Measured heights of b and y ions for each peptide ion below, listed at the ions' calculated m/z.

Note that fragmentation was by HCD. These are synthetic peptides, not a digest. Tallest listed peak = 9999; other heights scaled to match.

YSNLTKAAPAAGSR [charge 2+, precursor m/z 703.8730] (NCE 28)
1088.5735|200 "b11"
1042.6003|700 "y11"
929.5163|6498 "y10"
849.4465|1999 "b8"
828.4686|5000 "y9"
778.4094|1999 "b7"
707.3723|600 "b6"
700.3737|9999 "y8"
629.3365|5200 "y7"
622.3413|1500 "y13^2"
579.2773|900 "b5"
578.8253|2099 "y12^2"
558.2994|5000 "y6"
521.8038|500 "y11^2"
478.2296|1899 "b4"
465.2618|700 "y10^2"
414.7379|400 "y9^2"
390.2096|200 "y4"
365.1456|2900 "b3"
315.1719|300 "y7^2"
251.1026|300 "b2"
175.1190|500 "y1"

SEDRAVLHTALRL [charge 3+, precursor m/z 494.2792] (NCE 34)
823.5148|400 "y7"
771.3995|7997 "b7"
710.4308|2800 "y6"
675.3679|300 "b12^2"
658.3155|5097 "b6"
632.8779|600 "y11^2"
573.3719|9999 "y5"
559.2471|1600 "b5"
540.7753|200 "b10^2"
505.2567|800 "b9^2"
488.2100|500 "b4"
472.3242|3899 "y4"
461.7953|200 "y8^2"
454.7329|1000 "b8^2"
412.2610|200 "y7^2"
401.2871|800 "y3"
355.7190|2300 "y6^2"
288.2030|600 "y2"
280.1272|300 "b5^2"
244.6086|100 "b4^2"
217.0819|500 "b2"
132.1019|5898 "y1"

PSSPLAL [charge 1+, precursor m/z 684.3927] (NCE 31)
553.2980|3200 "b6"
500.3079|2099 "y5"
482.2609|2600 "b5"
413.2758|9999 "y4"
369.1768|600 "b4"
316.2231|700 "y3"
272.1241|3100 "b3"
203.1390|900 "y2"
185.0921|1400 "b2"
132.1019|500 "y1"

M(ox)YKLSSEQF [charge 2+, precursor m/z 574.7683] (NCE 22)
1001.4938|200 "y8"
983.4503|3601 "b8"
855.3917|5400 "b7"
838.4305|800 "y7"
726.3491|900 "b6"
710.3356|300 "y6"
639.3171|1200 "b5"
597.2515|200 "y5"
552.2850|900 "b4"
510.2195|300 "y4"
492.2288|9999 "b8^2"
439.2010|400 "b3"
428.1995|1600 "b7^2"
423.1874|200 "y3"
311.1060|700 "b2"
294.1448|1999 "y2"
166.0863|3200 "y1"

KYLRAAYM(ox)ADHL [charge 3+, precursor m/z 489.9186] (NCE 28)
765.3236|200 "y6"
703.4250|100 "b6"
670.3268|9999 "y11^2"
668.8270|1000 "b11^2"
602.2603|400 "y5"
600.2975|1000 "b10^2"
588.7952|3999 "y10^2"
532.2531|300 "y9^2"
507.2655|100 "b8^2"
455.2249|400 "y4"
433.7478|200 "b7^2"
384.1878|200 "y3"
383.1654|200 "y6^2"
352.2161|200 "b6^2"
292.1656|200 "b2"
269.1608|1200 "y2"
132.1019|500 "y1"